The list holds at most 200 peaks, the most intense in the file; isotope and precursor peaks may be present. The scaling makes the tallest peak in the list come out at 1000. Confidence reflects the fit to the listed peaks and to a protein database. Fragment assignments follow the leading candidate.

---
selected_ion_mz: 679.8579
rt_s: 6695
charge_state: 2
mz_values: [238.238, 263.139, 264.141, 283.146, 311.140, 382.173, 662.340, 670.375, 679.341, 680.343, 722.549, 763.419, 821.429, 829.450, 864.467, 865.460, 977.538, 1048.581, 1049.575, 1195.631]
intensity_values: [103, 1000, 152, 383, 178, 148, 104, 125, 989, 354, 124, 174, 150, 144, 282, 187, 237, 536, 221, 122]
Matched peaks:
| m/z | ion |
|---|---|
| 763.419 | y6 |
| 864.467 | y7 +T |
| 977.538 | y8 +L |
| 1048.581 | y9 +A |
| 1195.631 | y10 +F |
| 311.140 | b2 +YF |
| 382.173 | b3 +A |
| 283.146 | a2 |
| 1049.575 | y9 M+1 |
Match: YFALTEFQIAR (99%)
PTMs: none | Molecular formula: C65H95N15O17 | Calculated monoisotopic mass: 1357.7030 Da | Intensity explained: 40% | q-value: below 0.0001 | Protein match: Interferon-inducible protein AIM2 (Aim2, Q91VJ1) | Precursor neutral mass: 1357.701 Da

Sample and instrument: Sample: Mus musculus. Protein cleavage by trypsin. The instrument in this experiment was Orbitrap Exploris 480; ions were fragmented by HCD.